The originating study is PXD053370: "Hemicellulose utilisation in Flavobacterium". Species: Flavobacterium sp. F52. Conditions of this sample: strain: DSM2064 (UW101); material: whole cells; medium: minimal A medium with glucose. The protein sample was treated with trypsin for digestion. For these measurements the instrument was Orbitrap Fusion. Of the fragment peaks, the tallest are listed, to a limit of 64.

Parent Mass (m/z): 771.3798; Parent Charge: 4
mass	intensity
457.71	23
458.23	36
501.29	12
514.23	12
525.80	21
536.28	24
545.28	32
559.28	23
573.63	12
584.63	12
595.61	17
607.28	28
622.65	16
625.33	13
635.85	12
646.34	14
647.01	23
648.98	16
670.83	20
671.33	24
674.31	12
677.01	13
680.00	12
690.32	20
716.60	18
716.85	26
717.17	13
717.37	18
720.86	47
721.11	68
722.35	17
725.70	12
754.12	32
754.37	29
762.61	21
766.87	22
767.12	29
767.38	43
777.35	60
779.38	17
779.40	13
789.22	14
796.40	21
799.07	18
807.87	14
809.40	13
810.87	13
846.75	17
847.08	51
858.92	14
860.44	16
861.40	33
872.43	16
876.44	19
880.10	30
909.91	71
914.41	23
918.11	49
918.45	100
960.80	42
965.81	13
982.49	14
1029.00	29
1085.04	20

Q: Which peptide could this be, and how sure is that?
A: AMKDVEIEDDAFKHIEAIIHSMTPGER (almost certain)

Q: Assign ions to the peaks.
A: y8++ (457.71) | y4+ (458.23) | b5+ (545.28) | y5+ (559.28) | y15+++ (573.63) | y16+++ (622.65) | y17+++ (646.34) | y12++ (670.83) | y12++ M+1 (671.33) | b6+ (674.31) | y6+ (690.32) | y25++++ (720.86) | y25++++ M+1 (721.11) | precursor-H2O++++ (766.87) | precursor-NH3++++ (767.12) | precursor-NH3++++ M+1 (767.38) | y7+ (777.35) | y22+++ (846.75) | y22+++ M+1 (847.08) | y8+ (914.41) | y24+++ (918.11) | y24+++ M+1 (918.45) | y25+++ (960.80) | b19++ (1085.04)